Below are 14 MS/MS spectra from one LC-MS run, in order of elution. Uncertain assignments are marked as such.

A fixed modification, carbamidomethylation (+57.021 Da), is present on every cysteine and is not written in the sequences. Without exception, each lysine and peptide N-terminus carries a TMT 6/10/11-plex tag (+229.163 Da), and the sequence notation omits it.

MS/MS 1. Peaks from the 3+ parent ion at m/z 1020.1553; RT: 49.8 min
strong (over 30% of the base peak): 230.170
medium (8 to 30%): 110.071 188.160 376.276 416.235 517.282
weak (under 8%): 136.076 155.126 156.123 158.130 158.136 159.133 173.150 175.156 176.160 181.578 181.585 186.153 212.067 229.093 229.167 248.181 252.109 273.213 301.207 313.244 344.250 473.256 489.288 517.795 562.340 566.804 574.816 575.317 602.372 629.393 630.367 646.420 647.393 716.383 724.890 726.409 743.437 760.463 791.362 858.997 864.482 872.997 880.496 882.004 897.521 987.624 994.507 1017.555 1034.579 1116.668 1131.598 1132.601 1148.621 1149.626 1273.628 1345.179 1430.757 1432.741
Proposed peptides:
1) ADTLKEES[Phospho]DVS[Phospho]DNHHNNRK picked at isotope +2 (prob. 0.99)
Assignments: 230.170 = cleaved tag, 376.276 = y1, 416.235 = b2, 110.071 = imm(H), 517.282 = b3, 575.317 = y7 2+ isotope, 301.207 = b1, 1149.626 = y7 isotope, 743.437 = y4-NH3, 273.213 = a1, 897.521 = y5, 1148.621 = y7, 630.367 = b4, 602.372 = a4, 880.496 = y5-NH3, 629.393 = y3-NH3, 489.288 = a3, 574.816 = y7 2+, 1132.601 = y7-NH3 isotope, 760.463 = y4, 517.795 = y6 2+, 1017.555 = y6-NH3, 1034.579 = y6, 1131.598 = y7-NH3, 987.624 = b5, 1116.668 = b6, 646.420 = y3

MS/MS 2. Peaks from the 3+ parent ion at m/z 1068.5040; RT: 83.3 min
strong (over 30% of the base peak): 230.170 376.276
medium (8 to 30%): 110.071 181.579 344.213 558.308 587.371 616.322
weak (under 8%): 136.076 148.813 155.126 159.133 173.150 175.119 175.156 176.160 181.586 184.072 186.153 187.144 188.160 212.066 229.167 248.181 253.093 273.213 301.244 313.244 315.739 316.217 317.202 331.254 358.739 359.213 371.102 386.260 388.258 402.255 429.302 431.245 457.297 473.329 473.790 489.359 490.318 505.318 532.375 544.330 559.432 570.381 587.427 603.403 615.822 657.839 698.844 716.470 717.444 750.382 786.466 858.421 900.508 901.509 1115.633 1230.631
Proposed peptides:
1) KESM[Oxidation]NDDTANSEIT[Phospho]LNS[Phospho]NNIK picked at isotope +2 (prob. 0.40)
2) KESM[Oxidation]NDDTANS[Phospho]EITLNS[Phospho]NNIK picked at isotope +2 (prob. 0.20)
3) KESM[Oxidation]NDDT[Phospho]ANSEITLNS[Phospho]NNIK picked at isotope +2 (prob. 0.10)
Assignments (top candidate): 230.170 = cleaved tag, 376.276 = y1, 489.359 = y2, 603.403 = y3, 587.427 = b1, 901.509 = y6-H3PO4 isotope, 900.508 = y6-H3PO4, 717.444 = y4, 358.739 = b2 2+, 559.432 = a1, 1230.631 = b7-CH4SO, 716.470 = b2, 402.255 = b3 2+

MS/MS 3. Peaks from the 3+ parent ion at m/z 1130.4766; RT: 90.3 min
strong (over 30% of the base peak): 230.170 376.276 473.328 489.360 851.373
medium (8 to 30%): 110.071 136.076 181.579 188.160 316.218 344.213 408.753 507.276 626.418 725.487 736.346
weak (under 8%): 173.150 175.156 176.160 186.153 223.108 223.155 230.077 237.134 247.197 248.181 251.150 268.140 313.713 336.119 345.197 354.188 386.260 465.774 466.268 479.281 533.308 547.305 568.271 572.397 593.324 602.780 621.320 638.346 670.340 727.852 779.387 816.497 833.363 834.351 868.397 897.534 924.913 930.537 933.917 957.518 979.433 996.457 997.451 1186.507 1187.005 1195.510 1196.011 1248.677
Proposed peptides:
1) NYNDDQRS[Phospho]LS[Phospho]NYS[Phospho]DTSYGDVHLK (prob. 0.30)
2) NYNDDQRS[Phospho]LSNY[Phospho]S[Phospho]DTSYGDVHLK (prob. 0.25)
3) NYNDDQRS[Phospho]LS[Phospho]NY[Phospho]SDTSYGDVHLK (prob. 0.25)
Assignments (top candidate): 230.170 = cleaved tag, 376.276 = y1, 489.360 = y2, 851.373 = b5, 110.071 = imm(H), 344.213 = b1, 626.418 = y3, 736.346 = b4, 725.487 = y4, 136.076 = imm(Y), 316.218 = a1, 507.276 = b2, 479.281 = a2, 251.150 = internal-HL, 621.320 = b3, 979.433 = b6, 223.155 = internal-HL-CO, 237.134 = internal-VH, 897.534 = y6, 834.351 = b5-NH3, 602.780 = b8-H3PO4 2+, 230.077 = internal-ND, 568.271 = b7 2+, 1248.677 = y9, 336.119 = internal-YGD, 833.363 = b5-H2O, 313.713 = y3 2+, 593.324 = a3

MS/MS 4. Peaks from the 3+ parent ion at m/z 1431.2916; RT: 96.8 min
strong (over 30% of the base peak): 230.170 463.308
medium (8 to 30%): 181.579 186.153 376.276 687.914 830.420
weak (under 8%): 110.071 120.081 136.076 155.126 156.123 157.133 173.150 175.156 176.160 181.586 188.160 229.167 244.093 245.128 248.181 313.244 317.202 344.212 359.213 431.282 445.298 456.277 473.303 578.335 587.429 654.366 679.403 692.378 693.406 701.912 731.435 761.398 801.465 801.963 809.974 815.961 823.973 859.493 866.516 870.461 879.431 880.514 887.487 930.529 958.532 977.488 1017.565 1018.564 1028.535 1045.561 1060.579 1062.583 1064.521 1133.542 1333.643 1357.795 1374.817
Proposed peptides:
1) SRQGTQASKPFLSSADNEEDEES[Phospho]S[Phospho]FSS[Phospho]NDSK (prob. 0.30)
2) SRQGTQASKPFLSSADNEEDEES[Phospho]SFS[Phospho]S[Phospho]NDSK (prob. 0.25)
3) SRQGTQASKPFLSSADNEEDEESS[Phospho]FS[Phospho]S[Phospho]NDSK (prob. 0.20)
4) SRQGTQASKPFLSSADNEEDEES[Phospho]S[Phospho]FS[Phospho]SNDSK (prob. 0.05)
Assignments (top candidate): 230.170 = cleaved tag, 463.308 = y2, 376.276 = y1, 823.973 = b11 2+, 701.912 = b9 2+, 1018.564 = a8 isotope, 445.298 = y2-H2O, 1045.561 = b8, 1060.579 = b16 2+, 473.303 = b2, 1028.535 = b8-NH3, 1017.565 = a8, 578.335 = y3, 692.378 = y4, 761.398 = y5-H3PO4, 958.532 = b7, 870.461 = b6-NH3, 930.529 = a7, 456.277 = b2-NH3, 317.202 = b1, 887.487 = b6, 693.406 = b9-NH3 2+, 859.493 = a6, 880.514 = b12 2+, 120.081 = imm(F)

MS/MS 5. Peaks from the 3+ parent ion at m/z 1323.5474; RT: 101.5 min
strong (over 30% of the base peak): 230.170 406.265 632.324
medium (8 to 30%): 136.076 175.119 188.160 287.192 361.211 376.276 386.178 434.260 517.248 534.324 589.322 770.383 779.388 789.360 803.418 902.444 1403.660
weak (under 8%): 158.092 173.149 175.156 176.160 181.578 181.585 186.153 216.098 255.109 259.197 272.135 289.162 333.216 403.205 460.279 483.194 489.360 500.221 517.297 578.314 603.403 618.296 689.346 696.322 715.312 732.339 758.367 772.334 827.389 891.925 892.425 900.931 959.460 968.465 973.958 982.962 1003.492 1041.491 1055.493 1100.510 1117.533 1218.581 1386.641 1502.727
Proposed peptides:
1) GFM[Oxidation]DGS[Phospho]S[Phospho]KGS[Phospho]NDENYYVGQTNTIGNTNNNR (prob. 0.30)
2) GFM[Oxidation]DGS[Phospho]SKGS[Phospho]NDENY[Phospho]YVGQTNTIGNTNNNR (prob. 0.15)
3) GFM[Oxidation]DGS[Phospho]S[Phospho]KGSNDENY[Phospho]YVGQTNTIGNTNNNR (prob. 0.10)
4) GFM[Oxidation]DGSS[Phospho]KGS[Phospho]NDENY[Phospho]YVGQTNTIGNTNNNR (prob. 0.10)
Assignments (top candidate): 230.170 = cleaved tag, 406.265 = a2, 632.324 = b4-CH4SO, 789.360 = y7, 287.192 = b1, 434.260 = b2, 1403.660 = y13, 175.119 = y1, 902.444 = y8, 136.076 = imm(Y), 517.248 = y4, 386.178 = y3-NH3, 259.197 = a1, 618.296 = y5, 216.098 = internal-TN, 500.221 = y4-NH3, 1218.581 = y11, 696.322 = b4, 1117.533 = y10, 517.297 = b3-CH4SO, 1003.492 = y9, 272.135 = y2-NH3, 1502.727 = y14, 1386.641 = y13-NH3, 689.346 = b5-CH4SO, 403.205 = y3, 732.339 = y6, 715.312 = y6-NH3, 158.092 = y1-NH3, 772.334 = y7-NH3, 289.162 = y2, 1100.510 = y10-NH3

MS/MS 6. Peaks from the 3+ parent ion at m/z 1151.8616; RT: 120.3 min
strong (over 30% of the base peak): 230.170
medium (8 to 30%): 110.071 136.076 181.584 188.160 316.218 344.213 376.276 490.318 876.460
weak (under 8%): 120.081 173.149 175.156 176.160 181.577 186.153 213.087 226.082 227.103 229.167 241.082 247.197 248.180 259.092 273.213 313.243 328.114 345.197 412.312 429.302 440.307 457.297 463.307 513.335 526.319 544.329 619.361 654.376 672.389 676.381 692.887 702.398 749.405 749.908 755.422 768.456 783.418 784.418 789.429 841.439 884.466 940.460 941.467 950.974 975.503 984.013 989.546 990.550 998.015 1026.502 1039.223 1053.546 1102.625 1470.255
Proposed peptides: unknown

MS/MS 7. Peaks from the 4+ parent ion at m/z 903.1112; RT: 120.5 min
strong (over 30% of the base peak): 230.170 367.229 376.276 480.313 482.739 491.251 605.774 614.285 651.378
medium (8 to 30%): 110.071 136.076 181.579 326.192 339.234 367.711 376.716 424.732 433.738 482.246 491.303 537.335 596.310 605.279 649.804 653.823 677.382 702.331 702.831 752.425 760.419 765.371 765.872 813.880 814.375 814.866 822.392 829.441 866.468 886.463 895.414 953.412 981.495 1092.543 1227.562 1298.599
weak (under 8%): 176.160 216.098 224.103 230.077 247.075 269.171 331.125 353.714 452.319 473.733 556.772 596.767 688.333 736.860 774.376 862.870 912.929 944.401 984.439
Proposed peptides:
1) HIGNTNDMDAIYNGPS[Phospho]DVS[Phospho]HGS[Phospho]T[Phospho]WDK (prob. 0.55)
2) HIGNTNDMDAIY[Phospho]NGPSDVS[Phospho]HGS[Phospho]T[Phospho]WDK (prob. 0.25)
3) HIGNTNDMDAIY[Phospho]NGPS[Phospho]DVSHGS[Phospho]T[Phospho]WDK (prob. 0.15)
Assignments (top candidate): 491.251 = b7 2+, 230.170 = cleaved tag, 614.285 = b9 2+, 376.276 = y1, 367.229 = b1, 480.313 = b2, 482.739 = b7-NH3 2+, 651.378 = b4, 605.774 = b9-NH3 2+, 491.303 = y2, 677.382 = y3, 136.076 = imm(Y), 981.495 = b7, 537.335 = b3, 326.192 = b4 2+, 649.804 = b10 2+, 367.711 = b5-H2O 2+, 1227.562 = b9, 1298.599 = b10, 376.716 = b5 2+, 605.279 = b9-H2O 2+, 433.738 = b6 2+, 339.234 = a1, 760.419 = y4-H3PO4, 110.071 = imm(H), 752.425 = b5, 482.246 = b7-H2O 2+, 866.468 = b6, 424.732 = b6-H2O 2+, 452.319 = a2, 984.439 = y6-H3PO4, 556.772 = b8 2+, 230.077 = internal-ND, 216.098 = internal-NT, 269.171 = b3 2+, 247.075 = internal-DM, 331.125 = internal-TND, 912.929 = b15-H2O 2+

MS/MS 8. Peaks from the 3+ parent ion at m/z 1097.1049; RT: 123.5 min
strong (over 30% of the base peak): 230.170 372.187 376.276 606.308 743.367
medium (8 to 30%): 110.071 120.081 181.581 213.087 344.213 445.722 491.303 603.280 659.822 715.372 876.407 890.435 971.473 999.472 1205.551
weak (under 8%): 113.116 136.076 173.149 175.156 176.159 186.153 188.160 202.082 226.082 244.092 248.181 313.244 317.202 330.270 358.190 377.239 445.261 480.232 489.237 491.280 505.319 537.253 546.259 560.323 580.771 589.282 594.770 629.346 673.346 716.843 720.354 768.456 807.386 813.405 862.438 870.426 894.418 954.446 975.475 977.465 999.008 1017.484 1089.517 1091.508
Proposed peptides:
1) NFDHFSNNLNEFT[Phospho]DNVS[Phospho]SCS[Phospho]DK (prob. 0.75)
2) NFDHFSNNLNEFTDNVS[Phospho]S[Phospho]CS[Phospho]DK (prob. 0.10)
3) NFDHFSNNLNEFT[Phospho]DNVS[Phospho]S[Phospho]CSDK (prob. 0.05)
Assignments (top candidate): 230.170 = cleaved tag, 606.308 = b3, 376.276 = y1, 743.367 = b4, 372.187 = b4 2+, 120.081 = imm(F), 110.071 = imm(H), 603.280 = b8 2+, 890.435 = b5, 344.213 = b1, 491.303 = y2, 715.372 = a4, 1205.551 = b8, 445.722 = b5 2+, 659.822 = b9 2+, 480.232 = b6-H2O 2+, 589.282 = b3-NH3, 546.259 = b7 2+, 594.770 = b8-NH3 2+, 560.323 = y3-H3PO4, 489.237 = b6 2+, 720.354 = y4-H3PO4, 716.843 = b10 2+, 807.386 = y5-H3PO4, 491.280 = b2, 1091.508 = b7, 862.438 = a5, 977.465 = b6, 537.253 = b7-H2O 2+, 202.082 = internal-SN, 244.092 = internal-NE, 226.082 = internal-NE-H2O

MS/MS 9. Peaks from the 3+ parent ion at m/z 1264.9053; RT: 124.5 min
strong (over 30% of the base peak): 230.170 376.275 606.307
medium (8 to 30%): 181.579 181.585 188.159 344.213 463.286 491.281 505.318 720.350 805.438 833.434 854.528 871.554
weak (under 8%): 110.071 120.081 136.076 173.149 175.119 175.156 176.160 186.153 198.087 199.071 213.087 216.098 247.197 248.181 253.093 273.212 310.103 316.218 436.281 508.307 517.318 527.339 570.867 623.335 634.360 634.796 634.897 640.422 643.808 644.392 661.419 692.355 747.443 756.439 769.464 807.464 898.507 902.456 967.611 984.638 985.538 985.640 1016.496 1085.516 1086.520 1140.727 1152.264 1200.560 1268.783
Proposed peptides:
1) NFDNLS[Phospho]NS[Phospho]NS[Phospho]QITEM[Oxidation]TNEQGVIPLREK (prob. 0.25)
2) NFDNLS[Phospho]NS[Phospho]NSQIT[Phospho]EM[Oxidation]TNEQGVIPLREK (prob. 0.15)
3) NFDNLS[Phospho]NSNS[Phospho]QIT[Phospho]EM[Oxidation]TNEQGVIPLREK (prob. 0.15)
4) NFDNLS[Phospho]NS[Phospho]NSQITEM[Oxidation]T[Phospho]NEQGVIPLREK (prob. 0.15)
Assignments (top candidate): 230.170 = cleaved tag, 606.307 = b3, 376.275 = y1, 344.213 = b1, 871.554 = y5, 720.350 = b4, 854.528 = y5-NH3, 505.318 = y2, 833.434 = b5, 491.281 = b2, 463.286 = a2, 805.438 = a5, 1140.727 = y8, 1016.496 = b7-H3PO4, 316.218 = a1, 985.640 = y6 isotope, 984.638 = y6, 120.081 = imm(F), 902.456 = b6-H3PO4, 436.281 = y5 2+, 1268.783 = y9, 967.611 = y6-NH3, 692.355 = a4, 634.897 = y9 2+, 661.419 = y3, 644.392 = y3-NH3, 216.098 = internal-TN, 198.087 = internal-TN-H2O, 756.439 = y11 2+, 570.867 = y8 2+

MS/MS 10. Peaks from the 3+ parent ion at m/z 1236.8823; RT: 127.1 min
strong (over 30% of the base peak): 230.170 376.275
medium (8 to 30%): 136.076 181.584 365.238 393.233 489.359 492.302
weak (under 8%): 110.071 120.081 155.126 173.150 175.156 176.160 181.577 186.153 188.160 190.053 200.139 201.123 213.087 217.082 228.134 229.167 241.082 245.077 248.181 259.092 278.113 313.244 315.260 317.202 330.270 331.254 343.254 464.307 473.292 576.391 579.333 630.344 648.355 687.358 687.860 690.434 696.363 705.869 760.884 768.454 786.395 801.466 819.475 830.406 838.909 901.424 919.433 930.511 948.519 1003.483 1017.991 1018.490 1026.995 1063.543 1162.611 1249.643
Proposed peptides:
1) YVSS[Phospho]SS[Phospho]DKDESS[Phospho]VYNISVDEENSLK (prob. 0.10)
2) YVSS[Phospho]SS[Phospho]DKDES[Phospho]SVYNISVDEENSLK (prob. 0.10)
3) YVSS[Phospho]S[Phospho]S[Phospho]DKDESSVYNISVDEENSLK (prob. 0.10)
4) YVSS[Phospho]S[Phospho]SDKDESS[Phospho]VYNISVDEENSLK (prob. 0.05)
Assignments (top candidate): 230.170 = cleaved tag, 376.275 = y1, 393.233 = b1, 492.302 = b2, 365.238 = a1, 136.076 = imm(Y), 489.359 = y2, 1249.643 = y9, 576.391 = y3, 690.434 = y4, 1063.543 = y7, 464.307 = a2, 648.355 = b4-H3PO4, 948.519 = y6, 579.333 = b3, 819.475 = y5, 473.292 = internal-DK, 278.113 = internal-YN, 259.092 = internal-EE, 241.082 = internal-EE-H2O, 245.077 = internal-DE, 801.466 = y5-H2O, 1162.611 = y8, 217.082 = internal-ES, 200.139 = internal-NI-CO, 201.123 = internal-IS, 228.134 = internal-NI, 930.511 = y6-H2O

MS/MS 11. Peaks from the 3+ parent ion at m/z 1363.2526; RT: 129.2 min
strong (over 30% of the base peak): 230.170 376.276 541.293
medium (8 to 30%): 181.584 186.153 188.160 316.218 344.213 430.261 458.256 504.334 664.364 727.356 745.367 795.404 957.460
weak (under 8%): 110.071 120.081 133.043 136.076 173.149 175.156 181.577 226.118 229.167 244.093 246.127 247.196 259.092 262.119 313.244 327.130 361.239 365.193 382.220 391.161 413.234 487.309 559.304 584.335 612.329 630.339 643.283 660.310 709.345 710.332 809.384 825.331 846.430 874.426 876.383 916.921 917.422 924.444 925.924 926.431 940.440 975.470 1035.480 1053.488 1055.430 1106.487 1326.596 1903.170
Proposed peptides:
1) NNTADFT[Phospho]PQRYDTDQT[Phospho]INFECIEEMCQK picked at isotope +1 (prob. 0.65)
2) NNTADFT[Phospho]PQRYDT[Phospho]DQTINFECIEEMCQK picked at isotope +1 (prob. 0.15)
3) NNTADFT[Phospho]PQRY[Phospho]DTDQTINFECIEEMCQK picked at isotope +1 (prob. 0.10)
Assignments (top candidate): 230.170 = cleaved tag, 541.293 = b3-H2O, 376.276 = y1, 344.213 = b1, 727.356 = b5-H2O, 458.256 = b2, 664.364 = y3, 745.367 = b5, 795.404 = y4, 504.334 = y2, 430.261 = a2, 316.218 = a1, 975.470 = b7-H3PO4, 612.329 = b4-H2O, 926.431 = b14-H3PO4 2+ isotope, 924.444 = y5, 1053.488 = y6, 226.118 = internal-PQ, 559.304 = b3, 120.081 = imm(F), 630.339 = b4, 660.310 = internal-PQRYD, 136.076 = imm(Y), 925.924 = b14-H3PO4 2+, 391.161 = internal-NFE, 1326.596 = y8, 487.309 = y2-NH3, 262.119 = internal-NF, 382.220 = internal-PQR, 244.093 = internal-DQ, 874.426 = b6-H2O, 133.043 = imm(C(cam)), 259.092 = internal-EE, 1035.480 = y6-H2O, 1055.430 = b7-H2O

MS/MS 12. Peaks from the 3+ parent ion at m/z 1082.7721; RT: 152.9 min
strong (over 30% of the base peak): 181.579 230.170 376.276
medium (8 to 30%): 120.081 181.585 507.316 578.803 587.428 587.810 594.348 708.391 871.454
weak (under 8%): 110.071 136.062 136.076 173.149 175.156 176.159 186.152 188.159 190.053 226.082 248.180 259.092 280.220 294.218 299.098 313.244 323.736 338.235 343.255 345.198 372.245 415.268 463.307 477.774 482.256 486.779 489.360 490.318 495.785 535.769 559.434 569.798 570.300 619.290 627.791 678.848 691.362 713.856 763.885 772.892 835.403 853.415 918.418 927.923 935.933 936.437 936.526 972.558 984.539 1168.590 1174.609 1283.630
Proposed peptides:
1) KSS[Phospho]NDS[Phospho]DAES[Phospho]FNS[Phospho]DLYNSMK (prob. 0.65)
2) KS[Phospho]SNDS[Phospho]DAES[Phospho]FNS[Phospho]DLYNSMK (prob. 0.35)
Assignments (top candidate): 230.170 = cleaved tag, 376.276 = y1, 708.391 = y4, 594.348 = y3, 871.454 = y5, 587.428 = b1, 507.316 = y2, 120.081 = imm(F), 136.076 = imm(Y), 984.539 = y6, 486.779 = b5-H3PO4 2+, 372.245 = b3-H3PO4 2+, 972.558 = b5-H3PO4, 627.791 = b7-H3PO4 2+, 691.362 = y4-NH3, 559.434 = a1, 1168.590 = y8-H3PO4, 535.769 = b5 2+, 294.218 = b1 2+

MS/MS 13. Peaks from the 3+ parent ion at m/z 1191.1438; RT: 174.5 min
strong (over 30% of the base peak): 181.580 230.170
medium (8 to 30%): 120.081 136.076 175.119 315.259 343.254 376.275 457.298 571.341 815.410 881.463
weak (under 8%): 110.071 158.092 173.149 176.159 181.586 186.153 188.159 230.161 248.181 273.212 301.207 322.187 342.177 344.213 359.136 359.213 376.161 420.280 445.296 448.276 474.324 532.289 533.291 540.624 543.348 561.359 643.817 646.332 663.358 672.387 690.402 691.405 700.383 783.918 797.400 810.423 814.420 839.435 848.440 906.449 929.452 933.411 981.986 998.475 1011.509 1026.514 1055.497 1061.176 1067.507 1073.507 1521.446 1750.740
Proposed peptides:
1) INNEDNSGY[Phospho]S[Phospho]T[Phospho]DES[Phospho]EKEAFNNLFR (prob. 0.35)
2) INNEDNS[Phospho]GYS[Phospho]T[Phospho]DES[Phospho]EKEAFNNLFR (prob. 0.20)
3) INNEDNS[Phospho]GY[Phospho]S[Phospho]TDES[Phospho]EKEAFNNLFR (prob. 0.15)
4) INNEDNS[Phospho]GY[Phospho]S[Phospho]T[Phospho]DESEKEAFNNLFR (prob. 0.15)
Assignments (top candidate): 230.170 = cleaved tag, 175.119 = y1, 815.410 = b5, 343.254 = b1, 315.259 = a1, 457.298 = b2, 136.076 = imm(Y), 571.341 = b3, 120.081 = imm(F), 881.463 = y7, 672.387 = a4, 929.452 = b6, 1055.497 = b8-H2O, 700.383 = b4, 543.348 = a3, 998.475 = b7-H2O, 342.177 = internal-NNL, 797.400 = b5-H2O, 322.187 = y2, 663.358 = y5, 810.423 = y6, 158.092 = y1-NH3, 1073.507 = b8, 532.289 = y4-NH3, 376.161 = internal-FNN, 646.332 = y5-NH3

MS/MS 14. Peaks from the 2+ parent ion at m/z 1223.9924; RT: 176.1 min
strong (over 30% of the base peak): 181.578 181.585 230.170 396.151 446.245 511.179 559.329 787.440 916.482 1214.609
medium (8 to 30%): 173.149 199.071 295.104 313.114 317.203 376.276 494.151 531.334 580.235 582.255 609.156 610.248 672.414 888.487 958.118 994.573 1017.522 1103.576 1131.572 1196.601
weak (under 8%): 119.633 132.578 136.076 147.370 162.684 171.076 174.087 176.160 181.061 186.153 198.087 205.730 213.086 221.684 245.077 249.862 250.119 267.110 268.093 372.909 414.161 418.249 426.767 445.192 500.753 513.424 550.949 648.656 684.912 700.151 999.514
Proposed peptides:
1) SELLDETNT[Phospho]IPTS[Phospho]NT[Phospho]DVE (prob. 0.35)
2) SELLDETNT[Phospho]IPT[Phospho]SNT[Phospho]DVE (prob. 0.30)
3) SELLDETNT[Phospho]IPT[Phospho]S[Phospho]NTDVE (prob. 0.20)
4) SELLDETNTIPT[Phospho]S[Phospho]NT[Phospho]DVE (prob. 0.10)
Assignments (top candidate): 230.170 = cleaved tag, 787.440 = b5, 1214.609 = b9-H3PO4, 446.245 = b2, 559.329 = b3, 916.482 = b6, 672.414 = b4, 531.334 = a3, 317.203 = b1, 1131.572 = b8, 888.487 = a6, 1017.522 = b7, 1103.576 = a8, 445.192 = y4-H3PO4, 999.514 = b7-H2O, 418.249 = a2

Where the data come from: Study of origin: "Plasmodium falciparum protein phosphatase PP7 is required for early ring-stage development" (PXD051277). Taxon: Plasmodium falciparum 3D7. Sample conditions: strain: 3D7 DiCre PP7-HA:loxP; material: schizonts (saponin-lysed parasite pellet); medium: RPMI 1640 with Albumax II in human erythrocytes; extract: SMOAC phosphopeptide enrichment, basic reversed-phase fractionation; tmt channels: vehicle (DMSO) vs rapamycin-induced PP7 disruption, 5 each; fraction: fraction 4. Protease used: trypsin. Mass spectrometer Orbitrap Eclipse, fragmentation HCD.